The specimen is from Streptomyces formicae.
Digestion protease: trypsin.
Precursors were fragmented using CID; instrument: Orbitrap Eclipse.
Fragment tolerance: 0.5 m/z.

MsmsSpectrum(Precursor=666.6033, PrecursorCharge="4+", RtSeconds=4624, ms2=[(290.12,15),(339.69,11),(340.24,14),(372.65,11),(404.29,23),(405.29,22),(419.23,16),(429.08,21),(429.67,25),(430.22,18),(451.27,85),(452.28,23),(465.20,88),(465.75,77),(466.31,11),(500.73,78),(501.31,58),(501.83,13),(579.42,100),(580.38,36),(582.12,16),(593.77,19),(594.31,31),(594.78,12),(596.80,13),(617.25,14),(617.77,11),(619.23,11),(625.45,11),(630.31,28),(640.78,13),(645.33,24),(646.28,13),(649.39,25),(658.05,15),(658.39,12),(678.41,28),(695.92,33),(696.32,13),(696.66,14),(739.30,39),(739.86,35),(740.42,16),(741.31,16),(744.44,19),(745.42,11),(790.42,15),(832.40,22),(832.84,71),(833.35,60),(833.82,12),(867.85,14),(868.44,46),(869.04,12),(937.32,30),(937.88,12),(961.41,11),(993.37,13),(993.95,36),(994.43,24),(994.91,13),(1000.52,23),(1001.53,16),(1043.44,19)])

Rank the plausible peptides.
(tmtpro)-NPEVNAAWDEANQEIVQK(tmtpro), 99%

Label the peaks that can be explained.
290.12 (y2 2+); 339.69 (y3 2+); 419.23 (b1); 451.27 (y1); 452.28 (y1 13C); 579.42 (y2); 580.38 (y2 13C); 617.25 (a3 or y8 2+); 645.33 (b3); 646.28 (b3 13C); 678.41 (y3); 739.30 (y10 2+); 744.44 (b4); 745.42 (b4 13C); 832.84 (y11 2+); 868.44 (y12 2+); 937.32 (b14 2+); 993.95 (b15 2+); 1000.52 (b7); 1001.53 (b7 13C)

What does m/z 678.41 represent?
At m/z 678.41 the ion is y3, which denotes the last 3 residues (VQK), charge 1+.